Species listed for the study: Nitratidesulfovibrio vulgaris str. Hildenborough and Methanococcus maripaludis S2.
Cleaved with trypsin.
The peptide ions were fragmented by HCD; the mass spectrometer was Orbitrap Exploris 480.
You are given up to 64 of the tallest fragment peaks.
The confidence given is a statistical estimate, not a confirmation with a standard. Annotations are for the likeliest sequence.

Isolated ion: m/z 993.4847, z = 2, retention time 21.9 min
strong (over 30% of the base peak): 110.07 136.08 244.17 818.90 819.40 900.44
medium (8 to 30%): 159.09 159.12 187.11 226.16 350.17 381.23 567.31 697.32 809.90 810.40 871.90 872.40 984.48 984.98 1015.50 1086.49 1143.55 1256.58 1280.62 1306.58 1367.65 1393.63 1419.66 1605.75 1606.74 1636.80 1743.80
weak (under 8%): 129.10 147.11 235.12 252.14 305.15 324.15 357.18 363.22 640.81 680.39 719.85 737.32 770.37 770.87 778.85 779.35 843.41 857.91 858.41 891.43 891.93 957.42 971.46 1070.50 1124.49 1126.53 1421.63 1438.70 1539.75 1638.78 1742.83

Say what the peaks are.
* 147.11 = y1 +K
* 244.17 = y2 +P
* 381.23 = y3 +H
* 567.31 = y4 +W
* 680.39 = y5 +L
* 1015.50 = y8 +DGY
* 1143.55 = y9 +Q
* 1280.62 = y10 +H
* 640.81 = y10 2+
* 1367.65 = y11 +S
* 1438.70 = y12 +A
* 719.85 = y12 2+
* 1539.75 = y13 +T
* 770.37 = y13 2+
* 1636.80 = y14 +P
* 818.90 = y14 2+
* 900.44 = y15 2+ +Y
* 187.11 = b2 +SV
* 350.17 = b3 +Y
* 843.41 = b8
* 971.46 = b9 +Q
* 1086.49 = b10 +D
* 1306.58 = b12 +GY
* 1419.66 = b13 +L
* 1605.75 = b14 +W
* 871.90 = b15 2+ +H
* 129.10 = y1-H2O
* 226.16 = y2-H2O
* 363.22 = y3-H2O
* 1126.53 = y9-NH3
* 809.90 = y14-H2O 2+
* 810.40 = y14-NH3 2+
* 891.43 = y15-H2O 2+
* 891.93 = y15-NH3 2+
* 159.12 = a2
* 984.48 = prec-H2O 2+
* 984.98 = prec-NH3 2+
* 235.12 = HP internal
* 324.15 = WH internal
* 357.18 = PTAS internal
* 110.07 = Imm-H
* 136.08 = Imm-Y
* 159.09 = Imm-W
* 819.40 = y14 2+ M+1
* 872.40 = b15 2+ M+1
* 1606.74 = b14 M+1

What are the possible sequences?
1. SVYPTASHQDGYLWHPK | confident